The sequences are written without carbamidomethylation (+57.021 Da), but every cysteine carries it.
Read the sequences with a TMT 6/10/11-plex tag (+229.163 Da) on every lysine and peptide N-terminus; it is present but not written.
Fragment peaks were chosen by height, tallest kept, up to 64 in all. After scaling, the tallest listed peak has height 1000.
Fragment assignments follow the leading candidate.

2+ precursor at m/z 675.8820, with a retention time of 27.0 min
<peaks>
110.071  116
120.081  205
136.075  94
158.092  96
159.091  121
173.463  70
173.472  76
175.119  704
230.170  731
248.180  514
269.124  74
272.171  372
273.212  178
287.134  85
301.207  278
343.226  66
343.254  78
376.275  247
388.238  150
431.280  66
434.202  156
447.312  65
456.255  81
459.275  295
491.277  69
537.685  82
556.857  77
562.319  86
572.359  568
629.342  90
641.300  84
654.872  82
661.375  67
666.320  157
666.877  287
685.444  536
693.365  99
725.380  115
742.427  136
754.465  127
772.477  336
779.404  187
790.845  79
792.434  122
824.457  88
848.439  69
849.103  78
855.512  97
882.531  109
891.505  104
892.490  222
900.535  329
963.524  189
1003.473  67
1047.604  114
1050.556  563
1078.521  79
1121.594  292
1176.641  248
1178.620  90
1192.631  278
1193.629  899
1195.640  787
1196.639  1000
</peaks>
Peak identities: 175.119 is y1 +R | 666.320 is y5 | 779.404 is y6 +L | 892.490 is y7 +L | 963.524 is y8 +A | 1050.556 is y9 +S | 301.207 is b1 +A | 388.238 is b2 +S | 459.275 is b3 +A | 572.359 is b4 +L | 685.444 is b5 +L | 772.477 is b6 +S | 900.535 is b7 +Q | 1047.604 is b8 +F | 1176.641 is b9 +E | 158.092 is y1-17 | 287.134 is y2-17 | 434.202 is y3-17 | 754.465 is b6-18 | 882.531 is b7-18 | 273.212 is a1 | 431.280 is a3 | 666.877 is precursor-18(2+) | 120.081 is imm F | 230.170 is cleaved tag
Ranking: {"ASALLSQFER": "very high"}
Modified residues: only the fixed ones | Chemical formula: C57[13C]4H100N15[15N]O18 | Mass error: -0.9 ppm | Intensity explained: 49% | Backbone bonds with an ion: 9 of 9 | Neutral mass: 1349.749 Da | Order not fixed by the main ion series: none

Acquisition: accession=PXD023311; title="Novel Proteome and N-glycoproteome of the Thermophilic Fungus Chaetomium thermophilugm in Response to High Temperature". Origin (species): Thermochaetoides thermophila. Sample conditions: strain: CGMCC 3.17990; material: mycelium; medium: CCM medium; time: 3 days growth; temperature: 30, 50 and 55 °C mixed in one TMT set; fraction: 17. The proteins underwent trypsin digestion. These are HCD spectra acquired on Q Exactive Plus.